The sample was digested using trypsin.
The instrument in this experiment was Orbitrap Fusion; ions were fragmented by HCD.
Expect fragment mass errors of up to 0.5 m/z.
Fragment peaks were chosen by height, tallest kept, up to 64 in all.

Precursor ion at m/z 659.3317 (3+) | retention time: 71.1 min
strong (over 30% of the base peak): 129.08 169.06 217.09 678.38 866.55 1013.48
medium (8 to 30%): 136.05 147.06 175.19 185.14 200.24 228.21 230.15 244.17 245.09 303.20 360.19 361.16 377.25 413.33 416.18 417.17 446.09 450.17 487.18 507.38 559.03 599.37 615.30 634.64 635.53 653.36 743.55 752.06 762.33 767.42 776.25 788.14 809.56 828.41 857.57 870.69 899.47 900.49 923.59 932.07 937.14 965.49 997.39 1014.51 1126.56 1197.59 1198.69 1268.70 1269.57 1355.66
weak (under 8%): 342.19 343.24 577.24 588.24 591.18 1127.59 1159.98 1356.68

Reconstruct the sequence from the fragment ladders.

Given a precursor m/z of 659.3317 and a charge of 3+, the neutral mass equals 1974.973 Da.

y-ion ladder, read starting at the C-terminus, from H2O plus a proton (19.018):
y1 175.19: +156.17 = R
y2 303.20: +128.01 = K/Q
y3 416.18: +112.98 = L/I
y4 487.18: +71.00 = A
y5 615.30: +128.12 = K/Q
y6 762.33: +147.03 = F
y7 899.47: +137.14 = H
y8 1013.48: +114.01 = N
y9 1126.56: +113.08 = L/I
y10 1197.59: +71.03 = A
y11 1268.70: +71.11 = A
y12 1355.66: +86.96 = S
MH+ - last y ion: 620.32 = a stretch of undetermined residues

Putting the steps together: {620.32}SAALNHF(K/Q)AL(K/Q)R. This is not a full sequence. L stands for leucine or isoleucine, which have the same mass.

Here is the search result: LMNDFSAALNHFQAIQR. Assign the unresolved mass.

- LMNDF: calculated 620.263, observed 620.32
The peptide's calculated mass is 1974.973 Da.

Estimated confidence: 0.99
Ions assigned:
- y1+, 175.19
- a2+, 217.09
- y4++, 244.17
- b2+, 245.09
- y2+, 303.20
- b3-NH3+, 342.19
- y3+, 416.18
- y7++, 450.17
- y4+, 487.18
- y8++, 507.38
- y5+, 615.30
- precursor-H2O+++, 653.36
- y12++, 678.38
- y13++, 752.06
- y6+, 762.33
- y14++, 809.56
- b15-H2O++, 828.41
- y15-H2O++, 857.57
- y15++, 866.55
- y7+, 899.47
- y7+ M+1, 900.49
- y16++, 932.07
- y8+, 1013.48
- y8+ M+1, 1014.51
- y9+, 1126.56
- y9+ M+1, 1127.59
- y10+, 1197.59
- y10+ M+1, 1198.69
- y11+, 1268.70
- y11+ M+1, 1269.57
- y12+, 1355.66
- y12+ M+1, 1356.68